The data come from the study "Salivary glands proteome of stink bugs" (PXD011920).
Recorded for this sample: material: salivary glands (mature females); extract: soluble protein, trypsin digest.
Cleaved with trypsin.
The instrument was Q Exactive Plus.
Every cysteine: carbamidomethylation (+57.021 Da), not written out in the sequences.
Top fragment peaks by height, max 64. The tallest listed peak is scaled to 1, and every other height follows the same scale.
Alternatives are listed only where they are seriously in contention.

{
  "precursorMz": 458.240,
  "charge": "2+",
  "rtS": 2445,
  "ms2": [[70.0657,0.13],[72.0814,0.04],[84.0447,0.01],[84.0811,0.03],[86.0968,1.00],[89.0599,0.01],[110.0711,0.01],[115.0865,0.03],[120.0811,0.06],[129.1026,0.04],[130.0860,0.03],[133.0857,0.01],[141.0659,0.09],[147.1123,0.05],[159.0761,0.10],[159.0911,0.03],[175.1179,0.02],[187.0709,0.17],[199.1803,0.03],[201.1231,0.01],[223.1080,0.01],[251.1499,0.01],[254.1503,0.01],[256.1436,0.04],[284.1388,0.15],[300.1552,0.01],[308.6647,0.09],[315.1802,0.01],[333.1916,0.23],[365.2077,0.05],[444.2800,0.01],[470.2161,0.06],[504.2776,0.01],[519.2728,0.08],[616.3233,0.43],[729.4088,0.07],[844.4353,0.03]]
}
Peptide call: ADLPWWK, high, 99%
Formula: C46H62N10O10 | Calculated mass: 914.4650 Da | Bond coverage: 6 of 6 | Neutral mass: 914.465 Da | Order not shown by the fragments: none
Matched peaks: imm. L/I = 86.0968, y4 = 616.3233, y2 = 333.1916, b2 = 187.0709, internal-PW = 284.1388, imm. P = 70.0657, a2 = 159.0761, y4++ = 308.6647, y3 = 519.2728, y5 = 729.4088, internal-PWW = 470.2161, y1 = 147.1123, y5++ = 365.2077, y1-H2O = 129.1026, internal-PW-CO = 256.1436, imm. K-NH3 = 84.0811, y1-NH3 = 130.0860, imm. W = 159.0911, y6 = 844.4353, b3 = 300.1552, y2-H2O = 315.1802